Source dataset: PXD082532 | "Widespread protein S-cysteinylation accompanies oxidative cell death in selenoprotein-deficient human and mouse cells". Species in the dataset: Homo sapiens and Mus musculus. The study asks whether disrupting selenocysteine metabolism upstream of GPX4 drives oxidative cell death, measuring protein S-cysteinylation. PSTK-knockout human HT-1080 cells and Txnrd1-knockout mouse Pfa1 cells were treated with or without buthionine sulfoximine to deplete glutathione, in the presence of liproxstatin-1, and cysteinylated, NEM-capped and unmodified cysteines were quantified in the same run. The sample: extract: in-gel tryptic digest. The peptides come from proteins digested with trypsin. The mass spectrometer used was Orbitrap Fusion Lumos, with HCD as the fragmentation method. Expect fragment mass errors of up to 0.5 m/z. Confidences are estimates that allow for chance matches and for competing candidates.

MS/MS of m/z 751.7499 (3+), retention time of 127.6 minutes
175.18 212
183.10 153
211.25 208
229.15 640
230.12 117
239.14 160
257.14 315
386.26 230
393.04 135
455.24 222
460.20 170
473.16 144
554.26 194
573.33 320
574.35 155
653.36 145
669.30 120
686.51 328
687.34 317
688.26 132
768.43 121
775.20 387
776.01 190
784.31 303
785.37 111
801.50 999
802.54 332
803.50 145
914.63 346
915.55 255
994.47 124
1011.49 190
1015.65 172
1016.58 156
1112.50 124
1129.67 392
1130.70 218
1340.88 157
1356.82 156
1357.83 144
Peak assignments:
  175.18 y1 +R
  460.20 y4 +TAI
  573.33 y5 +L
  686.51 y6 +I
  801.50 y7 +D
  914.63 y8 +I
  1015.65 y9 +T
  1129.67 y10 +N
  1356.82 y13 +GGL
  257.14 b2 +[Acetyl]-TL
  386.26 b3 +E
  473.16 b4 +S
  1011.49 b10
  239.14 b2-18
  455.24 b4-18
  669.30 b6-18
  229.15 a2
  775.20 y15-18^2 or b15-18^2
  574.35 y5 isotope
  802.54 y7 isotope
  915.55 y8 isotope
  1130.70 y10 isotope
  1357.83 y13 isotope
ID: [Acetyl]-TLESVDPLGGLNTIDILTAIR
P(correct): 0.85
Mods: acetylation on the N-terminus; Molecular formula: C99H169N25O34; Error: +0.7 ppm; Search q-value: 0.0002; Precursor neutral mass: 2252.228 Da; Order not fixed by the main ion series: T1-L2, V5-L8, T18-I20